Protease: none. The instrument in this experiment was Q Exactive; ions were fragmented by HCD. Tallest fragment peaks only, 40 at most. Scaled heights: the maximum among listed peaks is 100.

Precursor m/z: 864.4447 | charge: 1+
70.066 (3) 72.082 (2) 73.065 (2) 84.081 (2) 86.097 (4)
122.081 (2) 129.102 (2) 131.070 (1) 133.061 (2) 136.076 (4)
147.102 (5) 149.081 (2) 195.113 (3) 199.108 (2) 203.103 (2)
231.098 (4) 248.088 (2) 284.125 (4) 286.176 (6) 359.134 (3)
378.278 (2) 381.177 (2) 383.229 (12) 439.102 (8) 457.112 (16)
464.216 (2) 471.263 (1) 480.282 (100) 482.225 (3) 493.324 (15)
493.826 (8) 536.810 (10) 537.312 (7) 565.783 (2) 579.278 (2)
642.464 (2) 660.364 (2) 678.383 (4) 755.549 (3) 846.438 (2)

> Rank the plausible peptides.
#1 GEPTPPPGL 0.99

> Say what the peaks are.
70.066 -> imm. P, 86.097 -> imm. L/I, 195.113 -> internal PP, 199.108 -> internal PT, 284.125 -> b3, 286.176 -> y3, 383.229 -> y4, 464.216 -> b5-H2O, 480.282 -> y5, 482.225 -> b5, 579.278 -> b6, 678.383 -> y7, 846.438 -> precursor-H2O

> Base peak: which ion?
m/z 480.282: y5, the last 5 residues (PPPGL), charge 1+.

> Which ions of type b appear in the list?
b3, b5 and b6.

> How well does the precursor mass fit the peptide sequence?
Against the calculated m/z of 864.4462, the error is -1.7 ppm.